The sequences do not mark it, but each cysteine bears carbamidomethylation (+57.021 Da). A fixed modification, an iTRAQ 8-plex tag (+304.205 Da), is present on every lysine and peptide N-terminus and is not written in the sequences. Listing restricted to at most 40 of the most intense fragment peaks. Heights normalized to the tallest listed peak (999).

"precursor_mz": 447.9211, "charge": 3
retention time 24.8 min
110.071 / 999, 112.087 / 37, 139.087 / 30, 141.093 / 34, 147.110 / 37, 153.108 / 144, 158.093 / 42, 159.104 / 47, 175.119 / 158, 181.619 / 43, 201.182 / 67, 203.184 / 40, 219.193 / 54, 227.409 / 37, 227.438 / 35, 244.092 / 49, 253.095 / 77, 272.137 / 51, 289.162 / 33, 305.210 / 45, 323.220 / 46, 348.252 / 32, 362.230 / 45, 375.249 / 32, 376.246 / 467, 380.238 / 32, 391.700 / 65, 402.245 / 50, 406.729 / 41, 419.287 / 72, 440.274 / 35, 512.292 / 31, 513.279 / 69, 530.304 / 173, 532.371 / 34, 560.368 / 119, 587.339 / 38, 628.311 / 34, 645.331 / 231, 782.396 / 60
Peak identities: 110.071 = imm. H, 376.246 = b1, 645.331 = y5, 530.304 = y4, 175.119 = y1, 560.368 = b3, 253.095 = int(HD), 419.287 = a2, 513.279 = y4-NH3, 391.700 = y6++, 782.396 = y6, 272.137 = y2-NH3, 402.245 = y3, 244.092 = int(DQ), 305.210 = tag ion, 158.093 = y1-NH3, 406.729 = b5++, 112.087 = imm. R-NH3, 532.371 = a3, 628.311 = y5-NH3, 289.162 = y2, 348.252 = a1, 512.292 = y4-H2O
Candidate peptides:
1. AALHDQLNR, 0.99
Elemental formula: C50[13C]7H96N19[15N]O17
Calculated monoisotopic mass: 1340.7468 Da
Mass error: -3.9 ppm
Share of listed intensity explained: 79%
Backbone bonds with an ion: 7 of 8
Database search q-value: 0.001
Taxon: Capra hircus
Neutral mass: 1340.741 Da

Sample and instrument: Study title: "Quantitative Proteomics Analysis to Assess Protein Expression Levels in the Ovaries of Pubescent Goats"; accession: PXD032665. Sample organism: Capra hircus. Experimental condition: strain: Anhui white goat; material: ovary; itraq mix: prepubertal and pubertal ovaries. Digested with trypsin. Instrument used: Q Exactive HF.